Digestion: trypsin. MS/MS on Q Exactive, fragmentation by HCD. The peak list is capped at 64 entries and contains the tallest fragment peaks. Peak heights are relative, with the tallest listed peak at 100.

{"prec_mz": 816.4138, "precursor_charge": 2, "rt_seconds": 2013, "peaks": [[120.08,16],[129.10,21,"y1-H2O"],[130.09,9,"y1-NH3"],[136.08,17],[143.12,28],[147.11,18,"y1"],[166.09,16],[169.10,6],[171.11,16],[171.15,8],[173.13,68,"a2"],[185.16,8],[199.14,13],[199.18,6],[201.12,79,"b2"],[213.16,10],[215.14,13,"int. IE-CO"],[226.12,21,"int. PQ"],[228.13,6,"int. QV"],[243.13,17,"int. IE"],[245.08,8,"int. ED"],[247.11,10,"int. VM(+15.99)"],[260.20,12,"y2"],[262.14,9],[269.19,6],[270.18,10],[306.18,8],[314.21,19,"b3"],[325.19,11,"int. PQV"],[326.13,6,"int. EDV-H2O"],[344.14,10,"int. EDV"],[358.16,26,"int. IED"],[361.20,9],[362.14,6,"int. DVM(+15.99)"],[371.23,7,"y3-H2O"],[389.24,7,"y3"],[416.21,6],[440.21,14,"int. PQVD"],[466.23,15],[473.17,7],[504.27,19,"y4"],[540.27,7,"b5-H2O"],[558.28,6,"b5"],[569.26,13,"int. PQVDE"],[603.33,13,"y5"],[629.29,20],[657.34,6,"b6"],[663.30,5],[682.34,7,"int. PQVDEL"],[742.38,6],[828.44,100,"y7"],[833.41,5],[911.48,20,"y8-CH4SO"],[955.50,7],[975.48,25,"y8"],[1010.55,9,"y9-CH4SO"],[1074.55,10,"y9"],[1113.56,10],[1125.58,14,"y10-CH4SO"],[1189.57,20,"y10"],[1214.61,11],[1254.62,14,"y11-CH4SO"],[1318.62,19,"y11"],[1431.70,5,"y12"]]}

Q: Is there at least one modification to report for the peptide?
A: Yes, oxidation on M7.

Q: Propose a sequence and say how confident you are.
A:
1. SLIEDVM(+15.99)PQVDELK	high, 99%

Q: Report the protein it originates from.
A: Basic membrane protein family protein (COPRO5265_0859, B5Y8V0, Coprothermobacter proteolyticus), residues 347 to 360.